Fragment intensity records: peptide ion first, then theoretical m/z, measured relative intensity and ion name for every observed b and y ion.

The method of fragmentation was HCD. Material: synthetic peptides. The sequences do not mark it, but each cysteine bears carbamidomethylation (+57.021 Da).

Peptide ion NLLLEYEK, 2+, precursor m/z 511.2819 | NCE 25
- 147.113: 2 (y1)
- 228.134: 35 (b2)
- 276.155: 2 (y2)
- 341.218: 20 (b3)
- 397.718: 2 (y6(2+))
- 439.219: 7 (y3)
- 568.261: 13 (y4)
- 681.345: 53 (y5)
- 794.429: 100 (y6)
- 907.513: 2 (y7)

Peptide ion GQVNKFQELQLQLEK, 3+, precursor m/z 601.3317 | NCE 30
- 147.113: 52 (y1)
- 186.087: 100 (b2)
- 276.155: 19 (y2)
- 285.156: 12 (b3)
- 389.239: 39 (y3)
- 517.298: 40 (y4)
- 630.382: 77 (y5)
- 674.362: 13 (b6)
- 702.398: 45 (y11(2+))
- 758.441: 96 (y6)
- 759.420: 65 (y12(2+))
- 808.954: 37 (y13(2+))
- 871.525: 49 (y7)
- 931.463: 21 (b8)
- 1000.567: 38 (y8)
- 1128.626: 18 (y9)

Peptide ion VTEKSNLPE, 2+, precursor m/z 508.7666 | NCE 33
- 148.060: 1 (y1)
- 201.123: 8 (b2)
- 245.113: 100 (y2)
- 330.172: 2 (b6(2+))
- 358.197: 1 (y3)
- 458.261: 3 (b4)
- 545.293: 2 (b5)
- 659.336: 10 (b6)
- 687.367: 1 (y6)
- 772.420: 19 (b7)
- 816.410: 7 (y7)
- 917.457: 5 (y8)

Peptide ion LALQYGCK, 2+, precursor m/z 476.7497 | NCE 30
- 147.113: 32 (y1)
- 185.128: 72 (b2)
- 298.213: 5 (b3)
- 307.143: 9 (y2)
- 364.165: 31 (y3)
- 384.689: 8 (y6(2+))
- 426.271: 3 (b4)
- 527.228: 86 (y4)
- 655.287: 38 (y5)
- 768.371: 100 (y6)
- 839.408: 70 (y7)

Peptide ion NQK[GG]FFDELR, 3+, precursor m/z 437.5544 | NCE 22
- 175.119: 5 (y1)
- 243.109: 12 (b2)
- 243.127: 3 (b3(2+))
- 266.640: 5 (y4(2+))
- 288.203: 19 (y2)
- 316.661: 5 (b4(2+))
- 340.174: 17 (y5(2+))
- 390.195: 5 (b5(2+))
- 413.708: 5 (y6(2+))
- 417.246: 32 (y3)
- 447.709: 3 (b6(2+))
- 485.247: 15 (b3)
- 532.273: 100 (y4)
- 534.777: 21 (y7(2+))
- 598.807: 19 (y8(2+))
- 632.315: 20 (b4)
- 679.341: 52 (y5)
- 779.383: 2 (b5)
- 826.409: 13 (y6)
- 894.410: 1 (b6)

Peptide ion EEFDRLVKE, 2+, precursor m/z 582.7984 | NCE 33
- 148.060: 23 (y1)
- 259.092: 28 (b2)
- 276.155: 76 (y2)
- 322.708: 6 (y5(2+))
- 375.224: 9 (y3)
- 453.756: 17 (y7(2+))
- 509.272: 15 (b8(2+))
- 518.277: 11 (y8(2+))
- 644.409: 15 (y5)
- 677.289: 21 (b5)
- 759.436: 44 (y6)
- 790.373: 32 (b6)
- 889.441: 100 (b7)
- 906.504: 70 (y7)
- 1017.536: 17 (b8)

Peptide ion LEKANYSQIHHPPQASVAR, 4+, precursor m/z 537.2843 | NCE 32
- 175.119: 8 (y1)
- 243.134: 12 (b2)
- 246.156: 4 (y2)
- 345.224: 7 (y3)
- 360.190: 4 (b6(2+))
- 364.706: 16 (y7(2+))
- 404.891: 7 (y11(3+))
- 413.233: 100 (y8(2+))
- 432.257: 23 (y4)
- 481.762: 22 (y9(2+))
- 503.294: 39 (y5)
- 548.615: 16 (b14(3+))
- 550.291: 27 (y10(2+))
- 556.309: 11 (b5)
- 592.636: 16 (y16(3+))
- 606.833: 16 (y11(2+))
- 631.352: 7 (y6)
- 635.334: 66 (y17(3+))
- 661.336: 12 (b11(2+))
- 670.863: 13 (y12(2+))
- 678.349: 15 (y18(3+))
- 709.862: 7 (b12(2+))
- 714.379: 24 (y13(2+))
- 719.372: 8 (b6)
- 728.405: 16 (y7)
- 795.910: 6 (y14(2+))
- 806.404: 6 (b7)
- 825.458: 81 (y8)
- 852.932: 7 (y15(2+))
- 888.450: 10 (y16(2+))
- 934.463: 7 (b8)
- 962.517: 9 (y9)

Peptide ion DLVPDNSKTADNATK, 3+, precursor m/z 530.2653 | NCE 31
- 147.113: 11 (y1)
- 229.118: 45 (b2)
- 248.160: 6 (y2)
- 319.198: 2 (y3)
- 328.187: 5 (b3)
- 433.241: 7 (y4)
- 525.265: 5 (y10(2+))
- 548.267: 4 (y5)
- 582.778: 2 (y11(2+))
- 619.305: 6 (y6)
- 631.305: 100 (y12(2+))
- 680.839: 20 (y13(2+))
- 720.352: 13 (y7)
- 1049.522: 5 (y10)
- 1164.549: 5 (y11)

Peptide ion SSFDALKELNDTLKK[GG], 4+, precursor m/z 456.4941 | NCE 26
- 175.071: 56 (b2)
- 261.156: 27 (y1)
- 302.195: 12 (y4(2+))
- 359.708: 5 (y5(2+))
- 389.251: 54 (y2)
- 416.730: 4 (y6(2+))
- 437.167: 9 (b4)
- 439.716: 5 (b8(2+))
- 502.335: 77 (y3)
- 508.204: 8 (b5)
- 550.302: 25 (y13(3+))
- 553.280: 5 (b10(2+))
- 579.312: 4 (y14(3+))
- 603.382: 26 (y4)
- 610.793: 12 (b11(2+))
- 658.383: 24 (y10(2+))
- 693.901: 62 (y11(2+))
- 718.409: 22 (y5)
- 751.415: 100 (y12(2+))
- 832.452: 11 (y6)
- 878.425: 10 (b8)
- 945.536: 4 (y7)
- 991.509: 7 (b9)

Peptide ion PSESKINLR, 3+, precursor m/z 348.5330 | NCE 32
- 175.119: 52 (y1)
- 185.092: 9 (b2)
- 288.203: 15 (y2)
- 314.135: 5 (b3)
- 322.216: 6 (y5(2+))
- 365.732: 13 (y6(2+))
- 401.167: 4 (b4)
- 402.246: 75 (y3)
- 473.769: 8 (y8(2+))
- 515.330: 100 (y4)
- 529.262: 2 (b5)
- 643.425: 23 (y5)
- 730.457: 57 (y6)
- 859.500: 3 (y7)